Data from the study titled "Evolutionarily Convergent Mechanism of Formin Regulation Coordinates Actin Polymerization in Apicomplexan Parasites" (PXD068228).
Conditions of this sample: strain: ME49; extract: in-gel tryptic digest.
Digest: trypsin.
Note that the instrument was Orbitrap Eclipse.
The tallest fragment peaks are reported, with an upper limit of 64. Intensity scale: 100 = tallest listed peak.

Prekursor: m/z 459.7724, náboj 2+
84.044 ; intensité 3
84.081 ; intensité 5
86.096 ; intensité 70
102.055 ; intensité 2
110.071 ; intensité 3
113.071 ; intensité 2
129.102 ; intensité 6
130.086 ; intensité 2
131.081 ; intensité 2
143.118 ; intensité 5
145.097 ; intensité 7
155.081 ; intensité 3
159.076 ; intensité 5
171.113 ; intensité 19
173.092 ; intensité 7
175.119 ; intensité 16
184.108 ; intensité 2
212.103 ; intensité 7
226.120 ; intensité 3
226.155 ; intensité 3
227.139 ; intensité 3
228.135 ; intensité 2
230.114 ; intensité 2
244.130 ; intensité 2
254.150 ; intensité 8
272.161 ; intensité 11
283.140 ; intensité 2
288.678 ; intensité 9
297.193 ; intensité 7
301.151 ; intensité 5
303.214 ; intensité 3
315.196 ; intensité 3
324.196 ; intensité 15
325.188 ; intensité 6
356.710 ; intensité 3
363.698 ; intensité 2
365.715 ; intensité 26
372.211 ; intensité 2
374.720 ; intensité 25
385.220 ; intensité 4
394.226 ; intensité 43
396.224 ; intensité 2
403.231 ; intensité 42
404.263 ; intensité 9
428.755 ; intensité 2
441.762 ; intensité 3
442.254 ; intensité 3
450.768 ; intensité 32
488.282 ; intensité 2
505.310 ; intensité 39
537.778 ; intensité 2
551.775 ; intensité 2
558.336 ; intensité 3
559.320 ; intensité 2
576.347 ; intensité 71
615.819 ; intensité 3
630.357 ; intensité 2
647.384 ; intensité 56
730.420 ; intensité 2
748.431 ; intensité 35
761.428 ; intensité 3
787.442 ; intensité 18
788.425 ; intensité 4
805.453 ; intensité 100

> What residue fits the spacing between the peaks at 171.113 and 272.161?
It works out to 101.048, which fits threonine (T) (residue mass 101.048).

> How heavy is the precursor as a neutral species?
First m/z − 1.00728, then × 2: 917.530 Da.

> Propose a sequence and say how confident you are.
IGTAATTKR
Assignment confidence: 0.99

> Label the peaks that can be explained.
y1 175.119
y2 303.214
y3 404.263
y4 505.310
y5 576.347
y5^2 288.678
y6 647.384
y6^2 324.196
y7 748.431
y7^2 374.720
y8 805.453
y8^2 403.231
b2 171.113
b3 272.161
y4-17 488.282
y5-18 558.336
y5-17 559.320
y6-17 630.357
y7-18 730.420
y7-18^2 365.715
y8-18 787.442
y8-17 788.425
y8-18^2 394.226
b3-18 254.150
b4-18 325.188
b5-18 396.224
a2 143.118
parent-18^2 450.768
internal GT-28 131.081
internal TA-28 145.097
internal TA-18 155.081
internal GT 159.076
internal TA 173.092
internal GTA-18 212.103
internal TAA-18 226.120
internal GTA 230.114
internal TAA 244.130
internal GTAA 301.151
imm K-17 84.081
imm L/I 86.096

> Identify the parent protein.
60S ribosomal protein L36 (RPL36, A0A125YHS3), residues 60 to 68.

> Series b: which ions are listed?
b2 and b3.

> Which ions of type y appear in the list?
y1, y2, y3, y4, y5, y6, y7 and y8.